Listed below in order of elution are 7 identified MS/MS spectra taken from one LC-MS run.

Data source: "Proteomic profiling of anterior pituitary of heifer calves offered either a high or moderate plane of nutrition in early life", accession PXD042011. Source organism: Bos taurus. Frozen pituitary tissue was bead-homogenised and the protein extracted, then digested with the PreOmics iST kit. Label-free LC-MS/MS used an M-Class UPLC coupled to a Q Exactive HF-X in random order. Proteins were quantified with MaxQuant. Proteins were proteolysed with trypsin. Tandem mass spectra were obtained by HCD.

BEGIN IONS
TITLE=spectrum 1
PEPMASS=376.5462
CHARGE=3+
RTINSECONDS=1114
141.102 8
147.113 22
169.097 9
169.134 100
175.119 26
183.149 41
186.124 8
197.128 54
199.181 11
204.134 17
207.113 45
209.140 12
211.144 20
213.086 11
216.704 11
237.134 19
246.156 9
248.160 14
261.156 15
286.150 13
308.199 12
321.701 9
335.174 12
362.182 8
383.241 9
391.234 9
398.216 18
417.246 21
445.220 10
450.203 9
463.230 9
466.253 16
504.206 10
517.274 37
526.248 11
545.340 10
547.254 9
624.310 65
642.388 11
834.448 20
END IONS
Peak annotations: 169.134 -> a2; 175.119 -> y1; 197.128 -> b2; 308.199 -> internal-PPL; 466.253 -> y8^2; 834.448 -> y7
Potential peptides:
1. VPPLC[Carbamidomethyl]SSIVR: 0.90
Intensity explained: 29%
Residues the ladder does not order: V1-P2, L4-V9

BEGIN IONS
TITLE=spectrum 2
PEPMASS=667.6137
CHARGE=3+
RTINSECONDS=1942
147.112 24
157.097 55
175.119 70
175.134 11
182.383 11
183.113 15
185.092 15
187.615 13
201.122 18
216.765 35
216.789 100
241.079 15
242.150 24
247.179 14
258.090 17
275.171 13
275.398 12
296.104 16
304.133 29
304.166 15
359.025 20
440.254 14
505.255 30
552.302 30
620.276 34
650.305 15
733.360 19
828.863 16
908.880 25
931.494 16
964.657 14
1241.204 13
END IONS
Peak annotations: 157.097 -> a2; 175.119 -> y1; 185.092 -> b2; 505.255 -> y4; 620.276 -> y5; 733.360 -> y6; 828.863 -> y13^2; 908.880 -> y14^2
Potential peptides:
1. SPC[Carbamidomethyl]YVDRDC[Carbamidomethyl]DLDVAC[Carbamidomethyl]R: 0.90
Intensity explained: 34%
Residues the ladder does not order: S1-P2, Y4-D10, V13-C15

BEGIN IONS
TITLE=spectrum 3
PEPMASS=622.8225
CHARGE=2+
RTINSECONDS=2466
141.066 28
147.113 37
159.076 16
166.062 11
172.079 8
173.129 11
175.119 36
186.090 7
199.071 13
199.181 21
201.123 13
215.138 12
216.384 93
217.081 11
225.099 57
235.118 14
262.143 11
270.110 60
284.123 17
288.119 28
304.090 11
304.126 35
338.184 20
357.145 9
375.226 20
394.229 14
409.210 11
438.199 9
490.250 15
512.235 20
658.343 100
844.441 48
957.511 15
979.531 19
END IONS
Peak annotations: 141.066 -> b2-18; 147.113 -> y1; 159.076 -> b2; 173.129 -> internal-IS-28; 199.071 -> internal-SE-18; 201.123 -> internal-IS; 217.081 -> internal-SE; 262.143 -> y2; 270.110 -> b3-18; 284.123 -> internal-PAD; 288.119 -> b3; 375.226 -> y3; 490.250 -> y4; 512.235 -> internal-PADLD; 658.343 -> y6; 844.441 -> y8; 957.511 -> y9
Potential peptides:
1. ASEISVPADLDK: 0.99
Intensity explained: 54%
Residues the ladder does not order: A1-S2, S5-V6, P7-A8

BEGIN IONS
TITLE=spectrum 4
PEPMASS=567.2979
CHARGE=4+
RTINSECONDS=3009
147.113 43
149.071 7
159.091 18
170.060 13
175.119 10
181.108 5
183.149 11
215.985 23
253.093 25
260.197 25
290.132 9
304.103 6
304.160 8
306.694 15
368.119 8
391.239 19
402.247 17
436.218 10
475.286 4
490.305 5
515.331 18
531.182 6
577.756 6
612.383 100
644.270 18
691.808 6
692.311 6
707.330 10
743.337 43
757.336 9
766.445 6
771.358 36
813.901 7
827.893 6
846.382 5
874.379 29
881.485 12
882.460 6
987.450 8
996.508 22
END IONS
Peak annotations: 159.091 -> immonium W; 175.119 -> y1; 306.694 -> y5^2; 402.247 -> y3; 515.331 -> y4; 612.383 -> y5; 707.330 -> b12^2; 771.358 -> b14^2; 827.893 -> b15^2
Potential peptides:
1. GWRPNSREDSVEAGLPLQVR: 0.90
Intensity explained: 36%
Residues the ladder does not order: G1-E12, A13-G14, Q18-V19
Probably mixed in: HDDYLVMLK, 2+, precursor 567.29. Ions: 147.113 -> y1; 253.093 -> b2; 260.197 -> y2; 368.119 -> b3; 391.239 -> y3; 490.305 -> y4; 531.182 -> b4; 644.270 -> b5; 743.337 -> b6; 874.379 -> b7; 881.485 -> y7; 996.508 -> y8

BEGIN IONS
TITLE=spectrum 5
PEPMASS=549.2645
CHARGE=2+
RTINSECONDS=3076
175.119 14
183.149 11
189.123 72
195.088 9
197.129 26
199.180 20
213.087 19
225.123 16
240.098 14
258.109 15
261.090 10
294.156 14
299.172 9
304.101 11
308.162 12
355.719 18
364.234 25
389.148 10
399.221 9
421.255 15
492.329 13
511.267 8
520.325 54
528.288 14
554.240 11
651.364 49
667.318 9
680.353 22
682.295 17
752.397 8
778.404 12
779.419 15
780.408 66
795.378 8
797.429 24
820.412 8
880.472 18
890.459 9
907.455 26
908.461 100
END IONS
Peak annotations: 175.119 -> y1; 680.353 -> y5; 779.419 -> y6; 880.472 -> y7
Potential peptides:
1. GC[Carbamidomethyl]TVFMNLR: 0.90
Intensity explained: 8%
Residues the ladder does not order: G1-C2, F5-L8

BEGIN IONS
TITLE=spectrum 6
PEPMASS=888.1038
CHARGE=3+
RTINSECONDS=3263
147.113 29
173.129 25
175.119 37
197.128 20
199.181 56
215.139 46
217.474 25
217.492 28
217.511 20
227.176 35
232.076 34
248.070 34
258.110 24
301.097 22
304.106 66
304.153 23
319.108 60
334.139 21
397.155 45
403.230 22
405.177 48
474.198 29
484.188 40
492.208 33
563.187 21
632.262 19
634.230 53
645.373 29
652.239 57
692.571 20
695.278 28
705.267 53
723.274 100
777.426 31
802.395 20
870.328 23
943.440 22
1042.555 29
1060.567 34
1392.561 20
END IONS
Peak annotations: 175.119 -> y1; 215.139 -> a2; 403.230 -> y3; 645.373 -> y5; 777.426 -> b7; 943.440 -> y17^2; 1042.555 -> b10-18; 1060.567 -> b10
Potential peptides:
1. EIGNLLHPSVPISDDEDADNKVER: 0.90
Intensity explained: 18%
Residues the ladder does not order: E1-H7, P8-V10, P11-D19, N20-K21, V22-E23

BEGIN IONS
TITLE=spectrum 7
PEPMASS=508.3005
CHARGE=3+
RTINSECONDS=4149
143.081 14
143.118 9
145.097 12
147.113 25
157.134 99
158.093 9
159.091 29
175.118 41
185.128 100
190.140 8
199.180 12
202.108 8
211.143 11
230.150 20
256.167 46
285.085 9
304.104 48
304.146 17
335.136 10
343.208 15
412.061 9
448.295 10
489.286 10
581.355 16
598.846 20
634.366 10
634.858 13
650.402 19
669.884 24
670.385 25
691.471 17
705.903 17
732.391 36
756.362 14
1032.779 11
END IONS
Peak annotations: 143.081 -> internal-AA; 157.134 -> a2; 158.093 -> y1-17; 159.091 -> immonium W; 175.118 -> y1; 185.128 -> b2; 256.167 -> b3; 343.208 -> y3; 448.295 -> y8^2; 581.355 -> y5-17; 598.846 -> y10^2; 634.366 -> y11^2; 669.884 -> y12^2; 670.385 -> y12^2 iso1
Potential peptides:
1. LAAAWDALIVRPAR: 0.90
Intensity explained: 58%
Residues the ladder does not order: L1-A2, W5-D6, A7-R11, P12-A13